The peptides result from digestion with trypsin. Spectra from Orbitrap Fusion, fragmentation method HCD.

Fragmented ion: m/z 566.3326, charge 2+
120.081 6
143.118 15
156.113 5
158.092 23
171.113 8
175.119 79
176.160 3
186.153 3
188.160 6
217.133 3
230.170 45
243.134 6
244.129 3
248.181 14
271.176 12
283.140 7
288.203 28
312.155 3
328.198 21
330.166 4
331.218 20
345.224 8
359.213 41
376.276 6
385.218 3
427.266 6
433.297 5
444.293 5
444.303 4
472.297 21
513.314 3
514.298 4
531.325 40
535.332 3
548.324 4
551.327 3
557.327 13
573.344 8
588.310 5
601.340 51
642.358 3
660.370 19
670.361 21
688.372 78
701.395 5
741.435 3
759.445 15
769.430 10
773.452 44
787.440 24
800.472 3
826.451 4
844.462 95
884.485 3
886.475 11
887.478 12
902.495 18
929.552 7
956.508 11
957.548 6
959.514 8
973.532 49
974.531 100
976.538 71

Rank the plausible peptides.
[TMT6plex]-ELESVGIR (prob. 99%)

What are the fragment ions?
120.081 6 unknown
143.118 15 GI-CO internal
156.113 5 unknown
158.092 23 y1-NH3
171.113 8 GI internal
175.119 79 y1
176.160 3 unknown
186.153 3 unknown
188.160 6 unknown
217.133 3 unknown
230.170 45 tag ion
243.134 6 LE internal
244.129 3 SVG internal
248.181 14 unknown
271.176 12 y2-NH3
283.140 7 unknown
288.203 28 y2
312.155 3 LES-H2O internal
328.198 21 y3-NH3
330.166 4 LES internal
331.218 20 a1
345.224 8 y3
359.213 41 b1
376.276 6 unknown
385.218 3 unknown
427.266 6 y4-NH3
433.297 5 unknown
444.293 5 y4
444.303 4 a2
472.297 21 b2
513.314 3 y5-H2O
514.298 4 y5-NH3
531.325 40 y5
535.332 3 unknown
548.324 4 unknown
551.327 3 unknown
557.327 13 precursor-H2O(2+)
573.344 8 a3
588.310 5 unknown
601.340 51 b3
642.358 3 y6-H2O
660.370 19 y6
670.361 21 b4-H2O
688.372 78 b4
701.395 5 unknown
741.435 3 unknown
759.445 15 a5
769.430 10 b5-H2O
773.452 44 y7
787.440 24 b5
800.472 3 unknown
826.451 4 b6-H2O
844.462 95 b6
884.485 3 unknown
886.475 11 unknown
887.478 12 unknown
902.495 18 unknown
929.552 7 a7
956.508 11 unknown
957.548 6 b7
959.514 8 unknown
973.532 49 unknown
974.531 100 unknown
976.538 71 unknown

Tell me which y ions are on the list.
y1, y2, y3, y4, y5, y6 and y7.

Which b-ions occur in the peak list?
b1, b2, b3, b4, b5, b6 and b7.

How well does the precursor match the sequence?
Theoretical m/z = 566.3322, thus error = +0.7 ppm.